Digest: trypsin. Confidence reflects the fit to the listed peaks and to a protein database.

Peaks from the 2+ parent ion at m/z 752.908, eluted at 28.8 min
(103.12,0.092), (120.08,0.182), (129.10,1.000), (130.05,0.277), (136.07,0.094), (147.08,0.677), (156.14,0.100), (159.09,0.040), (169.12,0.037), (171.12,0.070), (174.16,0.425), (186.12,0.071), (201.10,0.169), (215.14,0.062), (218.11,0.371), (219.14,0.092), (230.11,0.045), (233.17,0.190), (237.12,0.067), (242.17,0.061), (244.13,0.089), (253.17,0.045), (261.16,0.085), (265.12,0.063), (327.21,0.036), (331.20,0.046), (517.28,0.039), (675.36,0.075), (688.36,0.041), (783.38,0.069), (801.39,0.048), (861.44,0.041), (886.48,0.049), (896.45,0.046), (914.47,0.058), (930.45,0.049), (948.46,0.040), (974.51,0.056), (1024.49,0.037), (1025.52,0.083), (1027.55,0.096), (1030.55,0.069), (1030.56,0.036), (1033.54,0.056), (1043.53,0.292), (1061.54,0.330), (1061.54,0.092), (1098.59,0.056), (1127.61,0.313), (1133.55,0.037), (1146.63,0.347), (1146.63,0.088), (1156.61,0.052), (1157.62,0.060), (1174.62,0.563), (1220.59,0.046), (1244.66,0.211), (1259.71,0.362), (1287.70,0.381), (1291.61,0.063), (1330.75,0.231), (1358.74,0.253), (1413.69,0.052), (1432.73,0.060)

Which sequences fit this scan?
* IFSGNRPTTSILAQ 99%

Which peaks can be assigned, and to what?
218.11 = y2; 331.20 = y3; 1157.62 = y11; 1244.66 = y12; 261.16 = b2; 675.36 = b6; 974.51 = b9; 1061.54 = b10; 1174.62 = b11; 1287.70 = b12; 1358.74 = b13; 130.05 = y1-NH3; 1043.53 = b10-H2O; 1156.61 = b11-H2O; 233.17 = a2; 1146.63 = a11; 1259.71 = a12; 1330.75 = a13; 120.08 = Imm-F

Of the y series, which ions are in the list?
y2, y3, y11 and y12.

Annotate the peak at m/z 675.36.
Assignment for m/z 675.36: b6, i.e. the first 6 residues (IFSGNR), charge 1+.